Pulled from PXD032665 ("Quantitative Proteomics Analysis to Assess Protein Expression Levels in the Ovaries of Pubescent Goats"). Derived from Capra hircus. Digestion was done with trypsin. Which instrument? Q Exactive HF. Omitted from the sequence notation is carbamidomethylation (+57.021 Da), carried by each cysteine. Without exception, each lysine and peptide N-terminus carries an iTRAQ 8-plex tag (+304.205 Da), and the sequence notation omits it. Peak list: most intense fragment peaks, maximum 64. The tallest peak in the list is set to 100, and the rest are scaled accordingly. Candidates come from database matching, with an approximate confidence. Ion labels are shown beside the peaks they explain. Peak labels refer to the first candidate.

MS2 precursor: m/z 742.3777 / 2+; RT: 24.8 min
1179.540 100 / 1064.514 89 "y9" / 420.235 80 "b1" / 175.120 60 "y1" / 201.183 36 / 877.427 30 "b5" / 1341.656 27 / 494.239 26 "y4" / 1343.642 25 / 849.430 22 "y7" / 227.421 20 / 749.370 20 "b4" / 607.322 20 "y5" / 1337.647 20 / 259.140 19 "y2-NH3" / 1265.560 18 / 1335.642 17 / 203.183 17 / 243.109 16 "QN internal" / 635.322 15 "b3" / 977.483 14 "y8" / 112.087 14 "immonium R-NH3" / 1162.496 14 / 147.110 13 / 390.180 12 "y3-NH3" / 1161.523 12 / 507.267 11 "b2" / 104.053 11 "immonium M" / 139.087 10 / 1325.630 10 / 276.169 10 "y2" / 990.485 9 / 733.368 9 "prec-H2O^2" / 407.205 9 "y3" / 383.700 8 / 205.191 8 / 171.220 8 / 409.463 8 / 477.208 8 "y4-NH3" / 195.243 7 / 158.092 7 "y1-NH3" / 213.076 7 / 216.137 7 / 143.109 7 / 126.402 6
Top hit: DSQNQLSMTR (0.99)
Molecular formula: C52[13C]7H102N19[15N]O22S
Monoisotopic mass: 1482.7403 Da
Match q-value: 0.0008
Measured neutral mass: 1482.741 Da